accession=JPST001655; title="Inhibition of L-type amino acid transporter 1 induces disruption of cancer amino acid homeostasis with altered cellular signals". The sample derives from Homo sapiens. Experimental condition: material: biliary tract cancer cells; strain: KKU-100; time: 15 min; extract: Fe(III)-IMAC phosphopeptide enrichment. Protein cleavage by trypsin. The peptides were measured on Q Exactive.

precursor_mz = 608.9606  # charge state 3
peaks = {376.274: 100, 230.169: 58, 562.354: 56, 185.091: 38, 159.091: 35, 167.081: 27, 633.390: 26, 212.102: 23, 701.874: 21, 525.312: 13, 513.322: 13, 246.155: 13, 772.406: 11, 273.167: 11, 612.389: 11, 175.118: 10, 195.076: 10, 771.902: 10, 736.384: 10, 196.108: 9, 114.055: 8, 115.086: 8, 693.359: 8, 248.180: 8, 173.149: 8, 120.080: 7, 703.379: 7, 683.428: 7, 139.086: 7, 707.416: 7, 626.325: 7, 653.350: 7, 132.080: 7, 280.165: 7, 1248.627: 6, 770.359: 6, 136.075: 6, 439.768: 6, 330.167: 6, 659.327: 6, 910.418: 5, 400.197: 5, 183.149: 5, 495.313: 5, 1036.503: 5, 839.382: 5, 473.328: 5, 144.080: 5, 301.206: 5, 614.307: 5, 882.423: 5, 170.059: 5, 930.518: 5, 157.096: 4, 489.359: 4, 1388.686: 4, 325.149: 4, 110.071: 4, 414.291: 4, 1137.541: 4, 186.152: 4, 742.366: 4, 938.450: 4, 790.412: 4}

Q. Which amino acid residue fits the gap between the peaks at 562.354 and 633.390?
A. gap=71.036; residue=alanine (A); residue mass=71.037

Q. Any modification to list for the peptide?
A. Yes, the peptide is modified: acetylation on the N-terminus, phosphorylation on S4, carbamidomethylation on C9 and a TMT 6/10/11-plex tag on K13.

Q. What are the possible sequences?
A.
#1 (+42.01)-AAAS(+79.97)PLRDC(+57.02)QAWK(+229.16), probability 99%

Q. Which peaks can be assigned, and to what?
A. 376.274 (y1), 230.169 (intact tag), 562.354 (y2), 185.091 (b2), 159.091 (Imm-W), 167.081 (b2-H2O), 633.390 (y3), 701.874 (y9 2+), 772.406 (y11-H3PO4 2+ isotope), 273.167 (y2-NH3 2+), 771.902 (y11-H3PO4 2+), 736.384 (y10-H3PO4 2+), 114.055 (b1), 693.359 (y9-NH3 2+), 653.350 (y8 2+), 770.359 (internal PLRDC(+57.02)Q), 1036.503 (y6), 157.096 (a2), 325.149 (b4-H3PO4)

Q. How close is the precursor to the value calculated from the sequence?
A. Calculated m/z 608.9604 implies an error of +0.4 ppm.

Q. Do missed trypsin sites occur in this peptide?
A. Missed sites: 1, after R7.

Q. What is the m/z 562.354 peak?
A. The signal at m/z 562.354 is annotated y2: the last 2 residues (WK), charge 1+.

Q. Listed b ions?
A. b1 and b2.